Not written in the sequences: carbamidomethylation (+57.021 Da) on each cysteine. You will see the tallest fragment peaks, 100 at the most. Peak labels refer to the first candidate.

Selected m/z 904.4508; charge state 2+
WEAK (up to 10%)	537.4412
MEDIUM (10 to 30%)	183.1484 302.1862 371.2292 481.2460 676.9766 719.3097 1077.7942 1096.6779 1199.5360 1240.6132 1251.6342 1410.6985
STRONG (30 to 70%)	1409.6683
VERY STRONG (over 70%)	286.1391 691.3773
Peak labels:
481.2460	y_4
691.3773	y_6
1199.5360	y_10
1409.6683	y_12
286.1391	b_3
719.3097	internal PIDFMD
Proposed peptide: LGDIPIDFMDPIYGNK (0.90)
PTMs: none | Elemental formula: C83H126N18O25S | Mass error: +0.5 ppm | Explained intensity: 68% | Bonds covered: 5 of 15 | Observed mass: 1806.887 Da

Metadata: Species listed for the study: Spodoptera frugiperda and Trichoplusia ni. Enzyme: trypsin. Note that fragments of known charge are reported as if singly charged.